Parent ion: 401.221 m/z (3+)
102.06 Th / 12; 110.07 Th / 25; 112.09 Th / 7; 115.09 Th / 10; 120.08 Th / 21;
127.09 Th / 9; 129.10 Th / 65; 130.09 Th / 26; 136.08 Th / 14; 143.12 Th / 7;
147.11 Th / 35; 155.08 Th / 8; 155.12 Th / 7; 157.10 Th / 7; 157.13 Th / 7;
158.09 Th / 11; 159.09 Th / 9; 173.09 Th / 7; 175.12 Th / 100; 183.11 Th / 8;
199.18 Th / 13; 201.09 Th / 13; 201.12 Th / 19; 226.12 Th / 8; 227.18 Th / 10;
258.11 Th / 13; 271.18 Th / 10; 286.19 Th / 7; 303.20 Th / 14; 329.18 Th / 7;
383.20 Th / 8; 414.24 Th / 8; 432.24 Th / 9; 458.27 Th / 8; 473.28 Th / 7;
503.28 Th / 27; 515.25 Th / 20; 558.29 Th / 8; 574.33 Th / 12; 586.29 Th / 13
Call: KVDGDALAEGVK (0.99)
Modifications: none
Chemical formula: C51H88N14O19
Bonds covered: 6 of 11
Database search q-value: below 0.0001
Protein's organism: Neurospora crassa
Stretches of unproven order: K1-D5, G10-V11
Assignments: 147.11 y1+; 303.20 y3+; 432.24 y4+; 503.28 y5+; 515.25 b5+; 586.29 b6+; 129.10 y1-H2O+; 130.09 y1-NH3+; 414.24 y4-H2O+; 558.29 a6+; 258.11 int(AEG); 102.06 immonium E

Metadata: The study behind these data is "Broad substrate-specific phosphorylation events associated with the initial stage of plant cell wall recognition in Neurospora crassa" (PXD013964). The sample was obtained from Neurospora crassa. Sample details: strain: FGSC 2489; genotype: wild type; medium: Vogel's salts, pre-grown on 2% sucrose; treatment: D-galacturonic acid + L-rhamnose; dose: 1 mM each; time: 2 minute. Proteins were digested with trypsin. Data were collected on Q Exactive.